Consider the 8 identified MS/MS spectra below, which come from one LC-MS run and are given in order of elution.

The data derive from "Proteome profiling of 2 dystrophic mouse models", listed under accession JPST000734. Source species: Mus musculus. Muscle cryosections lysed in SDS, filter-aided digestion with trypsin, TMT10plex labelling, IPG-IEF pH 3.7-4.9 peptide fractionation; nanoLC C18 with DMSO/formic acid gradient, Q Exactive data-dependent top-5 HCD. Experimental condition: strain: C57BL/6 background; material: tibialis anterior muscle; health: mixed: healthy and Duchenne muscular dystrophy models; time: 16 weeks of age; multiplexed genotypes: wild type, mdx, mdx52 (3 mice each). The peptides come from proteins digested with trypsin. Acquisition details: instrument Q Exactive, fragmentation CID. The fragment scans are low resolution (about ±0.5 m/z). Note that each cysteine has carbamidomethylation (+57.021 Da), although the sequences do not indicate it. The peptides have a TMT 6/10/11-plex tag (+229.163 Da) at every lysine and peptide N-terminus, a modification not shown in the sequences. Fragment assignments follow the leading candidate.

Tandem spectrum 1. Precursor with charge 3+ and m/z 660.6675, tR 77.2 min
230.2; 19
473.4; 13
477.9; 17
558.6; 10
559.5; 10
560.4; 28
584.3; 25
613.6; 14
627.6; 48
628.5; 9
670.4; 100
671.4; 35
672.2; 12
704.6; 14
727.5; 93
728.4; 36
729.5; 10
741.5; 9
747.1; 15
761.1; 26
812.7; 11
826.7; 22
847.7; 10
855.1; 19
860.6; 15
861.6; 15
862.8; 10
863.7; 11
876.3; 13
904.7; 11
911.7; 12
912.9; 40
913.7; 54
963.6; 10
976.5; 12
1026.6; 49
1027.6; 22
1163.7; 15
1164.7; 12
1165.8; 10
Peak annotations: {"y7": 727.5, "y9": 913.7, "y10": 1026.6, "y17^2": 847.7, "b5": 670.4, "b6": 741.5, "b8^2": 477.9, "b11^2": 627.6, "b14^2": 761.1, "b15^2": 826.7, "b16^2": 855.1, "b13^2 or y14-H2O^2": 704.6, "b5+i": 671.4, "y7+i": 728.4, "y10+i": 1027.6}
Peptide matches:
1. GPNGDAGRP(ox)GEPGLMGPR - probable
Mods: oxidation on P9
From protein: Collagen alpha-2(I) chain (Col1a2, Q01149)
Position in protein: 439-456
Observed mass: 1978.981 Da

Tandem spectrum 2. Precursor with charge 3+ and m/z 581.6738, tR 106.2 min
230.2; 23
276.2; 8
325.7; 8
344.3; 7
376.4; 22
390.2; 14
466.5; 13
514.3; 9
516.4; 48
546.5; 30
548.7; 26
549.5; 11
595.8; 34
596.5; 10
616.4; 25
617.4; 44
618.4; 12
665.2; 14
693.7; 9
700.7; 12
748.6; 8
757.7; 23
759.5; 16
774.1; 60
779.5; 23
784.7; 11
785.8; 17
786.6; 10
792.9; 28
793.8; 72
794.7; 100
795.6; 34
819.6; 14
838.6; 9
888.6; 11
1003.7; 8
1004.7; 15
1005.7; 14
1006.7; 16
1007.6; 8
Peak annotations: {"y1": 376.4, "y4^2": 514.3, "y7^2": 665.2, "y8^2": 700.7, "b1": 344.3, "b4": 617.4, "b4+i": 618.4}
Peptide matches:
1. NASDVMYKK - probable
Mods: only the fixed ones
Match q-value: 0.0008
From protein: Nebulin (Neb, A0A571BF58)
Observed mass: 1742.000 Da

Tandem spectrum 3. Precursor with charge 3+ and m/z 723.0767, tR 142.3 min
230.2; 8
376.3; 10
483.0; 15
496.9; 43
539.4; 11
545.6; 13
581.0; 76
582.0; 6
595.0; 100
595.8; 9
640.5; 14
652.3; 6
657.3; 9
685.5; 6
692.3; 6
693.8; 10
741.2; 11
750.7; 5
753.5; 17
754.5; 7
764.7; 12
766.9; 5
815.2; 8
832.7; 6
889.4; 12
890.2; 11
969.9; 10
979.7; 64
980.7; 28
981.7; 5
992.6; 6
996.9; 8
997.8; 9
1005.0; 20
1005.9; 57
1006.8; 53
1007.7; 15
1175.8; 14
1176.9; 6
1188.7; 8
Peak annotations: {"y1": 376.3, "y2": 539.4, "y3": 640.5, "y4": 753.5, "y6": 979.7, "y8": 1175.8, "y9^2": 766.9, "y10^2": 832.7, "y11^2": 889.4, "b4": 992.6, "b4^2": 496.9, "b5^2": 545.6, "b6": 1188.7, "b6^2": 595.0, "b9^2": 764.7, "b10^2": 815.2, "y4+i": 754.5, "y6+i": 980.7, "y8+i": 1176.9}
Peptide matches:
1. CNMKPVPELTYK - secure
Mods: only the fixed ones
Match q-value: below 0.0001
From protein: Titin (Ttn, A2ASS6)
Position in protein: 15130-15141
Observed mass: 2166.208 Da

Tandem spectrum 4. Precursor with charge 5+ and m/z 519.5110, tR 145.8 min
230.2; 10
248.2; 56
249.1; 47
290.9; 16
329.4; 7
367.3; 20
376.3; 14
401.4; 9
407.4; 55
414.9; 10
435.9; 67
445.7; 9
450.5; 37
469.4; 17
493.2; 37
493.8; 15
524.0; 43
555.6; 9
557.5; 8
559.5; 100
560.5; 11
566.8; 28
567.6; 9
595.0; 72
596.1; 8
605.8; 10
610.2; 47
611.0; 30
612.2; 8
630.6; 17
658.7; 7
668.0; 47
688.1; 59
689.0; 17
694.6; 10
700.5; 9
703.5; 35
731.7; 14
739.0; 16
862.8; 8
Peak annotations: {"y1": 376.3, "y2^2": 367.3, "y3^2": 435.9, "y5^2": 566.8, "y7^2": 668.0, "y8^2": 703.5, "y8^3": 469.4, "y9^2": 739.0, "b2": 658.7, "b4^2": 414.9, "b5^2": 450.5, "b6^2": 524.0, "b8^2": 595.0, "b9^2": 630.6, "b10^2": 688.1, "b11^2": 731.7, "b13^2": 862.8, "y8-H2O^2": 694.6, "y9^3 or y4^2": 493.2, "a1 or b7^2": 559.5}
Peptide matches:
1. KAIGAFAAADSFDHKK - secure
Mods: only the fixed ones
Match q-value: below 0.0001
From protein: Parvalbumin alpha (Pvalb, P32848)
Position in protein: 14-29
Observed mass: 2592.519 Da

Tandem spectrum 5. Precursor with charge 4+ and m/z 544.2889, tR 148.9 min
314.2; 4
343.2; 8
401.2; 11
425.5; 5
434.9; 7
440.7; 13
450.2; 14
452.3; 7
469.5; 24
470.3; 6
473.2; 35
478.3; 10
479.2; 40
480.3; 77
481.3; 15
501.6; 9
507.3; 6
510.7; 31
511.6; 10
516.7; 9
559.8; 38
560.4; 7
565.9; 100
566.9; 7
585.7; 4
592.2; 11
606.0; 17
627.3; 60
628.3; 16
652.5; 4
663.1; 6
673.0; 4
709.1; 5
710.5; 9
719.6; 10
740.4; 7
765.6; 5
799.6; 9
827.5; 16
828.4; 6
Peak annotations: {"y3": 401.2, "y5": 627.3, "y5^2": 314.2, "y6": 740.4, "y7": 827.5, "y11^2": 663.1, "y12^2": 719.6, "y13^2": 799.6, "y14^3": 565.9, "b1": 343.2, "b2": 480.3, "b8^2": 606.0, "b9^3": 450.2, "b10^3": 479.2, "b11^3": 516.7, "b13^3": 592.2, "y12-H2O^2": 710.5, "a2": 452.3, "b2+i": 481.3, "y5+i": 628.3, "y7+i": 828.4}
Peptide matches:
1. LHPCLVNFHSLPEPER - secure
Mods: only the fixed ones
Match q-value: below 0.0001
From protein: Ryanodine receptor 1 (Ryr1, E9PZQ0)
Position in protein: 904-919
Observed mass: 2173.126 Da

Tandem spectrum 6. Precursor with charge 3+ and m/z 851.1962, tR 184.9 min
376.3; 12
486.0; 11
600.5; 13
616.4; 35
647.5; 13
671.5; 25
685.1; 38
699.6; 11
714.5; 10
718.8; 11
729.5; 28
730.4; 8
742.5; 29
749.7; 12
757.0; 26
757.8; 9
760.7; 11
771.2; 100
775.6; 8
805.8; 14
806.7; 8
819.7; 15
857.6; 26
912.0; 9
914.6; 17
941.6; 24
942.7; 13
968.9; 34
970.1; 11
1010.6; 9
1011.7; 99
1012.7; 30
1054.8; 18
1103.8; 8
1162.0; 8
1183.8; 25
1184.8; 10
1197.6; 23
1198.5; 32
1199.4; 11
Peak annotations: {"y1": 376.3, "y5": 760.7, "y6": 857.6, "y7": 914.6, "y8": 1011.7, "y9^2": 685.1, "y10^2": 749.7, "y13^2": 912.0, "y14^2": 968.9, "b4": 616.4, "b5": 729.5, "b7": 941.6, "b8": 1054.8, "b9": 1183.8, "b10^2": 771.2, "b11^2": 819.7, "y5-H2O": 742.5, "b5+i": 730.4, "b7+i": 942.7, "y8+i": 1012.7, "b9+i": 1184.8}
Peptide matches:
1. ASIDILVIEKPGPPSSIK - secure
Mods: only the fixed ones
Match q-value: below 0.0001
From protein: Myosin-binding protein H (Mybph, P70402)
Position in protein: 263-280
Observed mass: 2550.567 Da

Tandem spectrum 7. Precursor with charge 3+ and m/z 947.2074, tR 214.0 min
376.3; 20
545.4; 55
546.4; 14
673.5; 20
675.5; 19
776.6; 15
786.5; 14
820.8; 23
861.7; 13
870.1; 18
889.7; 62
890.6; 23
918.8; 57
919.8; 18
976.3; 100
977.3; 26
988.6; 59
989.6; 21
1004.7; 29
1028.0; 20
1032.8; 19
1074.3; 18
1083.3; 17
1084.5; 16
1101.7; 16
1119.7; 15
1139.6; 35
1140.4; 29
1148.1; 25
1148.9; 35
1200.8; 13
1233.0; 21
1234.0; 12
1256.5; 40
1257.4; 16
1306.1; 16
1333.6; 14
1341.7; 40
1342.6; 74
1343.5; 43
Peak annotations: {"y1": 376.3, "y3": 675.5, "y4": 776.6, "y5": 889.7, "y6": 1004.7, "y7": 1119.7, "y9^2": 820.8, "y10^2": 870.1, "y13^2": 1028.0, "y15^2": 1148.1, "y17^2": 1256.5, "b3": 545.4, "b4": 673.5, "b5": 786.5, "b7": 988.6, "b8": 1101.7, "b9": 1200.8, "b12^2": 918.8, "b13^2": 976.3, "b14^2": 1032.8, "b15^2": 1083.3, "b17^2": 1233.0, "b15-H2O^2": 1074.3, "b3+i": 546.4, "y5+i": 890.6, "b7+i": 989.6}
Peptide matches:
1. VTDQISDIVYKDDLTWLK - secure
Mods: only the fixed ones
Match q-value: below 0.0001
From protein: Nebulin (Neb, A0A571BF58)
Position in protein: 5559-5576
Observed mass: 2838.600 Da

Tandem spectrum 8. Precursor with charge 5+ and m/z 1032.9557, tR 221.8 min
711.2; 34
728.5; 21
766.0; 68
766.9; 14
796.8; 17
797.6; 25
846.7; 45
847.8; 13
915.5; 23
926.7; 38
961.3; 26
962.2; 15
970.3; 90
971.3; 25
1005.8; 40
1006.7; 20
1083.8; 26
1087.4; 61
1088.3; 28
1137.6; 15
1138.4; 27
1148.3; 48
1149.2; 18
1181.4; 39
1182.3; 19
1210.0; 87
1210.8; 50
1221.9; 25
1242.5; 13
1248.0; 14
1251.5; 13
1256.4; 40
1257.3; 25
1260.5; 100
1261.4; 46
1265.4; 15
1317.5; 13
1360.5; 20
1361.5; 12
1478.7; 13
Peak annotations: {"y4": 728.5, "y14^2": 1005.8, "y15^2": 1087.4, "y16^2": 1137.6, "y17^2": 1181.4, "y18^2": 1210.0, "y19^2": 1260.5, "y21^2": 1360.5, "y30^3": 1248.0, "b8^2": 711.2, "b10^2": 796.8, "b11^2": 846.7, "b12^2": 926.7, "b15^2": 1083.8, "b16^2": 1148.3, "b17^2": 1221.9, "b18^2": 1265.4, "b34^3": 1478.7, "b13^2 or y13^2": 970.3}
Peptide matches:
1. MFIIDKVDGDVCSLNEFSITGSTYAPEGEVLKNDKPVR - probable
Mods: only the fixed ones
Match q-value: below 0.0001
From protein: Sarcoplasmic/endoplasmic reticulum calcium ATPase 1 (Atp2a1, Q8R429)
Position in protein: 366-403
Observed mass: 5159.742 Da